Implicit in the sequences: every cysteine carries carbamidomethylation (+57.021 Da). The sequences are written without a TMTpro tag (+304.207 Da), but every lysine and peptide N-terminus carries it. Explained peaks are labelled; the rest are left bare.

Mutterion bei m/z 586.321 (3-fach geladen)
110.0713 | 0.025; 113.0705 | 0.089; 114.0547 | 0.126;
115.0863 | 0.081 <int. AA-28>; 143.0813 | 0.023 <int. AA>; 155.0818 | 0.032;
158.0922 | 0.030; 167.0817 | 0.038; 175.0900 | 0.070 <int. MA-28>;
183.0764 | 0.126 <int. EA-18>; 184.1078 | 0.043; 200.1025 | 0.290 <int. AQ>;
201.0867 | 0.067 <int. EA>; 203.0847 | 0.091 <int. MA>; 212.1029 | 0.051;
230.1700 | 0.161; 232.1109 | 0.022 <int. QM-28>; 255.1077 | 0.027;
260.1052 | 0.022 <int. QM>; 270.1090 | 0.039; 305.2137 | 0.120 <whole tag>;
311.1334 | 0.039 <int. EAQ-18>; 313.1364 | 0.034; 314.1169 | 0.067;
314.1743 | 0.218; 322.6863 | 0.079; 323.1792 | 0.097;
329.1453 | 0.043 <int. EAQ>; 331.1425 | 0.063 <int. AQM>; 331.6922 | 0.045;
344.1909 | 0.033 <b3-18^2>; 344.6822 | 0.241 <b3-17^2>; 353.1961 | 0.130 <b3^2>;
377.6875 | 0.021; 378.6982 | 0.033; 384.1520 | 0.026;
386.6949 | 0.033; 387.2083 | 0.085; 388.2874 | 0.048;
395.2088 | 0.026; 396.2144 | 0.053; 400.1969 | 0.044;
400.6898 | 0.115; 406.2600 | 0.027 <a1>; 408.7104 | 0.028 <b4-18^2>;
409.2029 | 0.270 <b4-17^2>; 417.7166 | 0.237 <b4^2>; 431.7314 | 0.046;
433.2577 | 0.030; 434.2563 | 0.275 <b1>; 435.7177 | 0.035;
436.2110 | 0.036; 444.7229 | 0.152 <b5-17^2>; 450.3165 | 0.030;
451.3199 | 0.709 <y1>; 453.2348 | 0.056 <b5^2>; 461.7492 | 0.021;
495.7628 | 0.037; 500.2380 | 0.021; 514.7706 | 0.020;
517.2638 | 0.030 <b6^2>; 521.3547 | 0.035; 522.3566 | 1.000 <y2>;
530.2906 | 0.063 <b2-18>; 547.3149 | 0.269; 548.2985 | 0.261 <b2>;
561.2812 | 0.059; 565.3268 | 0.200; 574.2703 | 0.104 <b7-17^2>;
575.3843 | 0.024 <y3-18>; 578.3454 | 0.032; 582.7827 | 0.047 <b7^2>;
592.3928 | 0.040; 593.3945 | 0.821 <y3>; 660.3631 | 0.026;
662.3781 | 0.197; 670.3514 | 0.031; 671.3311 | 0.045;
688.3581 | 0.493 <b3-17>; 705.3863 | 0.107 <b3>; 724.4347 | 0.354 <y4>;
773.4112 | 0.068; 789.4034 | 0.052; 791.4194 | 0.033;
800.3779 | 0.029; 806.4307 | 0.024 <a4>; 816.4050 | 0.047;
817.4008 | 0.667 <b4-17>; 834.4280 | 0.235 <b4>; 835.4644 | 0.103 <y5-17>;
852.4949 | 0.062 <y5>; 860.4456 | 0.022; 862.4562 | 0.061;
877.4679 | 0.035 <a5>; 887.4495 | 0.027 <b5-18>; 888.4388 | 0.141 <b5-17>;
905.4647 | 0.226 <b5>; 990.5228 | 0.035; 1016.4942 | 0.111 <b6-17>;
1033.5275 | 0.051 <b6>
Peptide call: ENR[+0.9840]EAQMAAK
P(correct): 0.85
Not ruled out: none
Chemical formula: C61[13C]14H127N17[15N]4O24S; Monoisotopic mass: 1755.9435 Da; Matched intensity: 72%; Cleavages seen: 9 of 9; Source protein: Stathmin (STMN1, P16949); Species: Homo sapiens; Measured neutral mass: 1755.941 Da

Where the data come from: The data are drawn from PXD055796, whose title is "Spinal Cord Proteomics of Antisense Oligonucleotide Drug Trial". Derived from Homo sapiens. The sample: run type: fraction series; material: spinal cord tissue; extract: high-pH reversed-phase peptide fraction; fraction: 55. Cleaved with trypsin. Measured on Orbitrap Astral (HCD).